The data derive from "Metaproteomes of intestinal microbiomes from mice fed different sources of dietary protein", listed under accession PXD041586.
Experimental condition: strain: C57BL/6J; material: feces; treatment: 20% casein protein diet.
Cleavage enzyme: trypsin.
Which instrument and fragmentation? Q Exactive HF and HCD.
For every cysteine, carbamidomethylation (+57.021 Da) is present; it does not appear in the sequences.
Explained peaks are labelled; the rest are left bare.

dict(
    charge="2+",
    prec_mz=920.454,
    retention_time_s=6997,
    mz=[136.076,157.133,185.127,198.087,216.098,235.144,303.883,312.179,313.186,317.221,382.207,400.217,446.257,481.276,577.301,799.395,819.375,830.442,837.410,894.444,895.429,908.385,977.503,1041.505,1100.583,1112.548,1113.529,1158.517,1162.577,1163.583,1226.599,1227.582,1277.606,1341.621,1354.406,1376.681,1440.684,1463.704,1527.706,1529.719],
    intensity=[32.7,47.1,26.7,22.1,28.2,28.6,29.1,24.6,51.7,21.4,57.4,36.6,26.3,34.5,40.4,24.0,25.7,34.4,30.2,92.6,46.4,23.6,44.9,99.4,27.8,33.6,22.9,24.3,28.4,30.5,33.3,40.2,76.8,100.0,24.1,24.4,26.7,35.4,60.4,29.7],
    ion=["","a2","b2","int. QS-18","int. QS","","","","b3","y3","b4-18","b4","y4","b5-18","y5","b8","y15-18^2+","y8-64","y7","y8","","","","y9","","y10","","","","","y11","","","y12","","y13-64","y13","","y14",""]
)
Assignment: ALQSVDNAFGM(+15.99)LMEGLK
Certainty: very likely, 95%
Modified residues: oxidation on M11
Molecular formula: C79H130N20O26S2
Explained intensity: 63%
Backbone bonds with an ion: 12 of 16
From protein: Ectonucleotide pyrophosphatase/phosphodiesterase family member 3 (Enpp3, Q6DYE8)
Position in protein: 341-357
Observed mass: 1838.893 Da
Residues whose order the peaks leave open: A1-L2, M11-L12, G15-K17